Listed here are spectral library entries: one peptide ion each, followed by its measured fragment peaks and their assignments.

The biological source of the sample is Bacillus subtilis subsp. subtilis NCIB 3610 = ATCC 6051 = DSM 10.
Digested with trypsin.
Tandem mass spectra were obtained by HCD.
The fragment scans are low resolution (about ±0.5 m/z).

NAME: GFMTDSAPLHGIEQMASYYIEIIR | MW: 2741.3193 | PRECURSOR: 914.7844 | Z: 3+
mass I Ion
205.07 40 b2
215.06 23
216.26 12
233.09 22
243.10 18
286.35 12
288.07 13 y2
336.07 26 b3
348.16 18
371.09 13
401.24 25 y3
511.13 15
530.18 27 y4
552.87 14
629.14 14
630.04 15
643.17 39 y5
647.07 14
651.04 29
666.97 12
668.35 23
676.20 23
678.29 13
686.05 12
700.21 14
761.44 13
770.09 27
806.29 45 y6
807.33 21
827.27 100
835.35 15
897.27 15
903.93 16
906.05 18
912.08 38 y15++
939.72 19
956.98 22
959.05 24
969.49 33 y7
970.49 19 y7 isotope
974.82 13
975.87 14
1008.50 17
1013.67 15
1017.60 53
1032.31 14
1041.55 12 b19-H2O++
1044.21 19
1049.11 36
1050.12 19
1052.85 15
1056.49 56 y8
1057.51 43
1058.50 25
1096.38 32 y19++ or b11-H2O
1097.07 16
1127.58 34 y9
1128.51 44
1136.55 12
1140.17 18
1153.54 17 y20++
1154.33 32
1181.25 15
1188.58 26
$$$$
How sure: confident

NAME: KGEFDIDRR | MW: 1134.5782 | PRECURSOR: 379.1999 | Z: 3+
mass I Ion
205.15 8
215.17 4
223.56 3
231.07 3
233.11 3
234.38 2
249.06 3
259.09 2
263.07 4
271.48 4
278.12 2
280.29 50 y4++
285.19 2
289.33 2
294.23 4
298.20 3
313.21 3
314.25 5
315.28 3
331.25 14 y2
332.13 3
334.10 3
335.21 2
337.73 5
339.05 3
341.41 2
344.09 7
351.11 2
356.30 3
361.16 4
362.13 10
367.45 3
368.13 3
370.54 5
373.67 25
385.42 3
401.20 3
403.09 6
411.35 17 y6++
429.24 9 y3-NH3
430.15 2 y3-NH3 isotope
446.17 2 y3
449.18 5
466.99 3
473.26 2
475.91 8
485.25 3
486.28 6
487.05 2
491.08 2
495.42 4
504.40 100 y8++
505.43 3
509.15 3
518.25 4
542.18 4
560.06 5
577.20 4 b5
578.19 2
657.19 5
677.18 2
804.27 4
805.24 2
851.28 4
$$$$
How sure: confident

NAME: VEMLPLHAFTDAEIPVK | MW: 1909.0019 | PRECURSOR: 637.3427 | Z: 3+
mass I Ion
201.10 81 a2
213.07 15
215.08 14
217.05 24
229.07 99 b2
233.14 14
242.08 14
243.11 16
251.10 15
274.17 69
279.01 16
299.13 15
308.09 15
309.04 15
326.15 15
328.11 15
342.19 14 b3-H2O or b6++
343.25 76 y3
344.21 20
346.22 17
360.19 18 b3
389.18 20
392.93 20
419.17 14
428.24 21
441.11 17
456.27 18 y4
459.02 17
500.23 13
517.23 58
518.29 23
524.34 15
566.31 17
592.28 13
609.18 15
614.55 46 y11++
616.30 51
617.31 21
620.06 17
650.27 15
671.16 15 y12++
676.12 18
719.64 78 y13++
763.27 16
764.36 14
776.33 18
779.21 22
784.30 15 b14++
833.41 13
836.37 58
837.32 45
838.32 15
841.26 20
841.95 27
855.29 17
856.64 20
873.22 25
906.06 28 y16++
923.44 100
924.51 63
1019.44 17 y9
1036.49 14
1075.54 14
1090.48 19 y10
$$$$
How sure: confident